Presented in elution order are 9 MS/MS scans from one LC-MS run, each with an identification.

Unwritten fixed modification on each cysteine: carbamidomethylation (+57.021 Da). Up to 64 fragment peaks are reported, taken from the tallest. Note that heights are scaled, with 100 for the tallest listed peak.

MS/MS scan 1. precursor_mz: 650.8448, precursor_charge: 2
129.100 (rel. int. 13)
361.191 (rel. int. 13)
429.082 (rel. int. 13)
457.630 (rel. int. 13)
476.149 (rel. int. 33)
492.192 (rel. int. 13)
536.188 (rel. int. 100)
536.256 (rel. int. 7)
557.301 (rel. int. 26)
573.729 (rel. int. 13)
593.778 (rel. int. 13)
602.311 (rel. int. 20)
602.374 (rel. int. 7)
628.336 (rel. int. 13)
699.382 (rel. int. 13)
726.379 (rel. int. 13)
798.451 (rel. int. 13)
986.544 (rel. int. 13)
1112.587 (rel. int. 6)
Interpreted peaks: 557.301 y5; 602.311 b6; 628.336 y6; 699.382 y7; 726.379 b8-H2O; 798.451 y8; 986.544 y10
Sequence: VQSSTVAAPPTSR
Assignment confidence: very likely, 90%

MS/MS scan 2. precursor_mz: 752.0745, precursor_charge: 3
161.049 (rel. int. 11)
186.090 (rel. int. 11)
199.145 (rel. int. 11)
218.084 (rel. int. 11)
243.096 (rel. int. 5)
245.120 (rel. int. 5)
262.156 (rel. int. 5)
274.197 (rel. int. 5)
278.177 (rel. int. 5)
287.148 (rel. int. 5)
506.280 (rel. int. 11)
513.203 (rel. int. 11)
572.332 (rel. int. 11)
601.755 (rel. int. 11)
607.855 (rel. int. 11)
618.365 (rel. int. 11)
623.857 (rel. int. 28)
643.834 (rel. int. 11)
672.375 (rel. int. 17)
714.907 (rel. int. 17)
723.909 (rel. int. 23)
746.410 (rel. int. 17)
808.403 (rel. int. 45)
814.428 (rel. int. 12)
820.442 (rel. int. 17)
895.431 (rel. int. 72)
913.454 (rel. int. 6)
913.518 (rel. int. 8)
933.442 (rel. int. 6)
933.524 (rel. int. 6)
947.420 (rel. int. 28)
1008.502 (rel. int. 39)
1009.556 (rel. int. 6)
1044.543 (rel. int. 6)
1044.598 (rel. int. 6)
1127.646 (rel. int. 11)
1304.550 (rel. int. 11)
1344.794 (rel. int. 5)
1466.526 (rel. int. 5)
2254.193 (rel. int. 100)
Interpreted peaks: 186.090 b2; 623.857 b11²⁺; 714.907 b13-H2O²⁺; 723.909 b13²⁺; 746.410 prec-NH3³⁺; 808.403 y7; 820.442 b7; 895.431 y8; 913.454 y16-NH3²⁺; 933.524 b8; 1008.502 y9
Sequence: ANIIRHDLANKLSPGTSYQR
Assignment confidence: very likely, 90%

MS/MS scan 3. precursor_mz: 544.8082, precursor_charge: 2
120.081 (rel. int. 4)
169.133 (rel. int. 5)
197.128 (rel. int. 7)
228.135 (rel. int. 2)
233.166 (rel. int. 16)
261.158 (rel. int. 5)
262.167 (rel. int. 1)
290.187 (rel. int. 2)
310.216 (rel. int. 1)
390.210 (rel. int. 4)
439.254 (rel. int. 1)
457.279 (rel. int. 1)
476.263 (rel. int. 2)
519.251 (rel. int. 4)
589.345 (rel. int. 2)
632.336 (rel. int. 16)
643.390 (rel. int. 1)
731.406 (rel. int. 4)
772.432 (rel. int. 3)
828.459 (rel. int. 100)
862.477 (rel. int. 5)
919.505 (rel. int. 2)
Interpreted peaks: 120.081 imm(F); 169.133 int(PV-CO); 197.128 int(PV); 233.166 a2; 261.158 b2; 390.210 y4; 439.254 int(PVIE); 457.279 b4; 519.251 y5; 632.336 y6; 731.406 y7; 828.459 y8
Sequence: FIPVIEGTGR
Assignment confidence: near certain, 99%

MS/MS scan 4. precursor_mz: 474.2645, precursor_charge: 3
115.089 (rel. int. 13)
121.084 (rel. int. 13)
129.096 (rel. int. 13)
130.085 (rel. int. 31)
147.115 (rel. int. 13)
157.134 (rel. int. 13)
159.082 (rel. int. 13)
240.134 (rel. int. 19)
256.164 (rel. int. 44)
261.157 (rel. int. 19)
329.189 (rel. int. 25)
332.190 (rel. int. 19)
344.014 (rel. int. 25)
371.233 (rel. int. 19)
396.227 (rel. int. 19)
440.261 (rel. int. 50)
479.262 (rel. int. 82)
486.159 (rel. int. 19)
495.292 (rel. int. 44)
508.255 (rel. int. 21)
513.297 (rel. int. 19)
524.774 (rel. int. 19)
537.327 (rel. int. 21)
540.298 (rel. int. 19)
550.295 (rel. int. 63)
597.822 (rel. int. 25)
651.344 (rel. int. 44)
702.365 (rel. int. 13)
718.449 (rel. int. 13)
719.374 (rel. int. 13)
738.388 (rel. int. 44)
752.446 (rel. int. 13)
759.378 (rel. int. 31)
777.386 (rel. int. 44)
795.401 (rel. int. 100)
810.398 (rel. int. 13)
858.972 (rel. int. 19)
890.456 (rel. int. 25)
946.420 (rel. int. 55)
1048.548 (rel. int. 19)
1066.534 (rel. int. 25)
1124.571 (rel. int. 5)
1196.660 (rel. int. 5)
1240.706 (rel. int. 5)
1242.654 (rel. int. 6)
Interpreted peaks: 130.085 y1-NH3; 147.115 y1; 240.134 y5²⁺; 256.164 b3; 261.157 y3; 332.190 y4; 479.262 y5; 495.292 b6-H2O; 513.297 b6; 524.774 y12-H2O²⁺; 550.295 y6; 651.344 y7; 738.388 y8; 777.386 y9-H2O; 795.401 y9; 890.456 y10-H2O; 1048.548 y12-H2O; 1066.534 y12
Sequence: AAIVSAIGSTAFAGGK
Assignment confidence: near certain, 99%

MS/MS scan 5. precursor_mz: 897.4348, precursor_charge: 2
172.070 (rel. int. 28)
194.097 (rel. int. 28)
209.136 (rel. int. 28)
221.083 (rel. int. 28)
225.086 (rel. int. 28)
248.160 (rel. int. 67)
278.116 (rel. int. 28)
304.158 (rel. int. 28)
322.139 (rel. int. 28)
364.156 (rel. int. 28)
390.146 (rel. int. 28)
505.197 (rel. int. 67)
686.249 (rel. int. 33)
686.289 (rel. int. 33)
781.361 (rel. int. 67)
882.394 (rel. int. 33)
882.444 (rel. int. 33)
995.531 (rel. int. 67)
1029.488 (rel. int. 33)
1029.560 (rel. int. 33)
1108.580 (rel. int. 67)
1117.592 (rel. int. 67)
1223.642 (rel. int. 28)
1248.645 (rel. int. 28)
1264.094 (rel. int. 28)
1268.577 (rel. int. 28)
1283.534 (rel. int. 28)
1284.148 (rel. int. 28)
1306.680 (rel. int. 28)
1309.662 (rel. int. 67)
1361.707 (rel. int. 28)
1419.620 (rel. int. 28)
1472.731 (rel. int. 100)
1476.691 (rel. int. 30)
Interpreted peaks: 248.160 y2; 322.139 b3; 781.361 b7-H2O; 1108.580 y9; 1309.662 y11; 1472.731 y12
Sequence: GYTYSNLNEIEYVTK
Assignment confidence: very likely, 90%

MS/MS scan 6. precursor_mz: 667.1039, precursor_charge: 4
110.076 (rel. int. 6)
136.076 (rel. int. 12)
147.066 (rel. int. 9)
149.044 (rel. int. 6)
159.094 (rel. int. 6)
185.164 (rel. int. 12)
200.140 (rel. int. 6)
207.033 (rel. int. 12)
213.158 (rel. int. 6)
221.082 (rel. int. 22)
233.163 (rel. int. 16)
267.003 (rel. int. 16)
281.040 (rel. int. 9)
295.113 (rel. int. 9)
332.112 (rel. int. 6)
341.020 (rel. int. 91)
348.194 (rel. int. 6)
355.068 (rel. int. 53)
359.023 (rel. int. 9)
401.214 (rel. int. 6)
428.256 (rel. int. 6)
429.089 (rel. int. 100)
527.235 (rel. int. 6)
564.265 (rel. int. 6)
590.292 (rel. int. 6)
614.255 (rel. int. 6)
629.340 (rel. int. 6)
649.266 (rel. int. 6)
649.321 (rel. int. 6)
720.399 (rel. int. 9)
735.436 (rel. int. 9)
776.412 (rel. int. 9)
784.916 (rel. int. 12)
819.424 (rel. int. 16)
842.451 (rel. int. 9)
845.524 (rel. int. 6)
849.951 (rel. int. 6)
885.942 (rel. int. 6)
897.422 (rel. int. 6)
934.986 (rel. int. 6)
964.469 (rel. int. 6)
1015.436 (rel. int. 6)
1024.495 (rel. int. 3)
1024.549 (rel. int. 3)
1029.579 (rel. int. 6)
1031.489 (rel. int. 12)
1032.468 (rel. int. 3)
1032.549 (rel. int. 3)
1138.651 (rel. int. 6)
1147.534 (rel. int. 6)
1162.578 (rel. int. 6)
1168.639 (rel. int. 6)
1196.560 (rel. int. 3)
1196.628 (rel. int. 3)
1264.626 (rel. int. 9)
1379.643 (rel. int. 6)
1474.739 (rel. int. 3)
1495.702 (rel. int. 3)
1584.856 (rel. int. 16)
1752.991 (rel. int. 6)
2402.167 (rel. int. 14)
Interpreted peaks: 136.076 imm(Y); 401.214 b7-H2O²⁺; 590.292 b10-NH3²⁺; 629.340 y11²⁺; 649.321 b5; 819.424 b7; 842.451 y15²⁺; 964.469 b8-H2O; 1031.489 y9; 1196.560 b10; 1584.856 y14
Sequence: EVKEYIGYVDLVLIHSPHSNPQK
Assignment confidence: very likely, 90%

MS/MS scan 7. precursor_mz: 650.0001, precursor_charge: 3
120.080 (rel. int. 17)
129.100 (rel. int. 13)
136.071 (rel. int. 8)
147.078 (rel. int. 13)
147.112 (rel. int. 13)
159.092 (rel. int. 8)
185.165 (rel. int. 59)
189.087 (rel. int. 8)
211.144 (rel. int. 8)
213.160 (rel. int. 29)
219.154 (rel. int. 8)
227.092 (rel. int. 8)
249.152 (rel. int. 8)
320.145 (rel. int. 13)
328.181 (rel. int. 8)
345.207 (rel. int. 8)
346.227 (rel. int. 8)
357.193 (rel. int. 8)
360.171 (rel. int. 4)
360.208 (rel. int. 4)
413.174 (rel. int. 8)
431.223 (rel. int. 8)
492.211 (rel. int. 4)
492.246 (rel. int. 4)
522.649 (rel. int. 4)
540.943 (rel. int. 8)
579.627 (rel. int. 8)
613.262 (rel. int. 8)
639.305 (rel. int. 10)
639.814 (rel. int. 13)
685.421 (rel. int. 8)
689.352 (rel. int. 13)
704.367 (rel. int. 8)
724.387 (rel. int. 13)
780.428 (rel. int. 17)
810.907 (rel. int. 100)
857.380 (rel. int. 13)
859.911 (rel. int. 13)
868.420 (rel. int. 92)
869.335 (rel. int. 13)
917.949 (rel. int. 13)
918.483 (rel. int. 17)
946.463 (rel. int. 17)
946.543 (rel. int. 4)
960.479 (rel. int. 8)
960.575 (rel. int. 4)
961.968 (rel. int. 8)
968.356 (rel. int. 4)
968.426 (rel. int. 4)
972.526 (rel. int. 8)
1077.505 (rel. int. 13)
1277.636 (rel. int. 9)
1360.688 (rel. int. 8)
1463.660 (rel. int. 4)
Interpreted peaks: 120.080 imm(F); 185.165 a2; 213.160 b2; 328.181 b3; 540.943 y14³⁺; 639.305 y11²⁺; 810.907 y14²⁺; 859.911 y15-NH3²⁺; 868.420 y15²⁺; 917.949 y16²⁺; 946.463 y8; 1077.505 y9; 1277.636 y11
Sequence: LVDPFVSLMKDNEGEVR
Assignment confidence: very likely, 90%

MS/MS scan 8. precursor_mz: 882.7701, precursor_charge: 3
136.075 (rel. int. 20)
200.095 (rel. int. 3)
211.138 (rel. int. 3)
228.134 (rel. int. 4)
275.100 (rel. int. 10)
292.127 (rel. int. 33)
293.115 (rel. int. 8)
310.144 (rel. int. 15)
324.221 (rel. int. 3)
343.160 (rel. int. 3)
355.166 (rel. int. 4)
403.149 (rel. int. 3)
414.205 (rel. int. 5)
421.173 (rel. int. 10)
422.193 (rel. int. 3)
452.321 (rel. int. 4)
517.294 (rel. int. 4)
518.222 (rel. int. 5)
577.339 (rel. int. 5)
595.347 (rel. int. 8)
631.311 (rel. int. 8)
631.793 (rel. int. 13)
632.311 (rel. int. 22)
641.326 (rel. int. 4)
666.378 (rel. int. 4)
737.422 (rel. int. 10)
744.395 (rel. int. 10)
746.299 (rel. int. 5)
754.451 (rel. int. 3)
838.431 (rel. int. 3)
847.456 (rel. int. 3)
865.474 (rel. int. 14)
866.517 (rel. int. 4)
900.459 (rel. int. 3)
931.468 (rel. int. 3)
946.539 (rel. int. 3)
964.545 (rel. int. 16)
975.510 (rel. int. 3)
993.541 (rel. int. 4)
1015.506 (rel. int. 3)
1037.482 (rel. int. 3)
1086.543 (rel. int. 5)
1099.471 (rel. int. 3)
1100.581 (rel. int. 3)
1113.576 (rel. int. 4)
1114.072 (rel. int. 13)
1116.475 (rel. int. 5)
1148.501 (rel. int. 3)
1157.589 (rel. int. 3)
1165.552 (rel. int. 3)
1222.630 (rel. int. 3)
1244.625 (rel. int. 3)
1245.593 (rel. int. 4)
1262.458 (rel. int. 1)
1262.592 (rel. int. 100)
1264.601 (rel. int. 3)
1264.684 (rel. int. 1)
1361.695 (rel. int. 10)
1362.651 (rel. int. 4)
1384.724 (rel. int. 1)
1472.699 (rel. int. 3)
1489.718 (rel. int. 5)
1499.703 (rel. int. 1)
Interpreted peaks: 136.075 imm(Y); 228.134 int(QV); 275.100 b2-H2O; 293.115 b2; 343.160 int(GVDA); 421.173 b3; 517.294 y4; 518.222 b4; 595.347 int(PLIGVD); 631.311 b5; 631.793 y10²⁺; 744.395 b6; 746.299 int(PQEEFD); 1015.506 b9; 1037.482 y8; 1086.543 b10; 1113.576 y20²⁺; 1148.501 y9-NH3; 1157.589 b11; 1165.552 y9; 1262.592 y10; 1384.724 b13; 1472.699 y12-NH3; 1489.718 y12
Sequence: (ac)-SYQPLIGVDAAQVPQEEFDQELK
Assignment confidence: near certain, 99%

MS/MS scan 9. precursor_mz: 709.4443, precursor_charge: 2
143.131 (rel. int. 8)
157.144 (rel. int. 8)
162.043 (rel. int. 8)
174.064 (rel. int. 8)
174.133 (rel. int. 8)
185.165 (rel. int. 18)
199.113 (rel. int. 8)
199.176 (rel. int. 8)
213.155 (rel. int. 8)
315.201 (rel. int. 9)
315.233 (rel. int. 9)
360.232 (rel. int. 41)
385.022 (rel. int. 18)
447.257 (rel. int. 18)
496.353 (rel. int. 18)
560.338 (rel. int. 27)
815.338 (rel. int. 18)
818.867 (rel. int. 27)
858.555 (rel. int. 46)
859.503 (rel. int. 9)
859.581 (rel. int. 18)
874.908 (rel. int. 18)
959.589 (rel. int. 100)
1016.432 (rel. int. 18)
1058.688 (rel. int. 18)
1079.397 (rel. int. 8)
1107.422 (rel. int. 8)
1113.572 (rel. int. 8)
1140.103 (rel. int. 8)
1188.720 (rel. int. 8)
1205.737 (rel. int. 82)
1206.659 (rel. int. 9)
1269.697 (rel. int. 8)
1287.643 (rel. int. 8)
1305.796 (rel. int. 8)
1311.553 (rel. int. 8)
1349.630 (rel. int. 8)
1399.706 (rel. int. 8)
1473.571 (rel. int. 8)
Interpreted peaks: 185.165 a2; 360.232 b3; 447.257 y4-NH3; 560.338 b5; 858.555 y8; 959.589 y9; 1058.688 y10; 1188.720 y11-NH3; 1205.737 y11
Sequence: IVFVTPILAGFLK
Assignment confidence: very likely, 90%

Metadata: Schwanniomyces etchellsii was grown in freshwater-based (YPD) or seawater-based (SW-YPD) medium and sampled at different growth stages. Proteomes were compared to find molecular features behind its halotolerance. Experimental condition: organism: Schwanniomyces etchellsii; strain: CECT 11406; material: yeast cells. Protease used: trypsin. Recorded on TripleTOF 6600+.